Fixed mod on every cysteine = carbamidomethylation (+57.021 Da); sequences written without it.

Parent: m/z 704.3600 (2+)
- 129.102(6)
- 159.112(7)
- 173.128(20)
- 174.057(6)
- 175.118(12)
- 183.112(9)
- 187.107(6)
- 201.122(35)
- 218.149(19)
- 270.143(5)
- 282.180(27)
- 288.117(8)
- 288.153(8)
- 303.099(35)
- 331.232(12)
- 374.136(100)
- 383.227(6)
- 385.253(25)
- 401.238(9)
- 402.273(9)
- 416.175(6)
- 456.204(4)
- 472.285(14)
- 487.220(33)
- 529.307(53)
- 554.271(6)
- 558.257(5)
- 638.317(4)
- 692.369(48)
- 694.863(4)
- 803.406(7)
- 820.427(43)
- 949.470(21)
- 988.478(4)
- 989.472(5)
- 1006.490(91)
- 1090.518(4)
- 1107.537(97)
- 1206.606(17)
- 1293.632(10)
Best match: LSVTGEQYGSPIR picked at isotope +1
Posterior probability: 90%
Could also be: none
Mods: none
Elemental formula: C61H99N17O21
Calculated mass: 1405.7201 Da
Bond coverage: 11 of 12
Source protein: Stromal cell-derived factor 2-like protein 1 (SDF2L1, Q9HCN8)
Organism: Homo sapiens
Observed mass: 1406.705 Da (M+1 peak)
Fragment assignments: 175.118 (y1 +R); 385.253 (y3 +PI); 472.285 (y4 +S); 529.307 (y5 +G); 692.369 (y6 +Y); 820.427 (y7 +Q); 949.470 (y8 +E); 1006.490 (y9 +G); 1107.537 (y10 +T); 554.271 (y10++); 1206.606 (y11 +V); 1293.632 (y12 +S); 201.122 (b2 +LS); 401.238 (b4 +VT); 803.406 (y7-NH3); 988.478 (y9-H2O); 989.472 (y9-NH3); 1090.518 (y10-NH3); 638.317 (y12-H2O++); 183.112 (b2-H2O); 282.180 (b3-H2O); 383.227 (b4-H2O); 173.128 (a2); 694.863 (precursor-H2O++); 159.112 (int. SV-CO); 187.107 (int. SV); 270.143 (int. SVT-H2O); 288.117 (int. TGE); 288.153 (int. SVT); 416.175 (int. TGEQ)

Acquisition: Organism(s): Homo sapiens. Fragmentation method: HCD.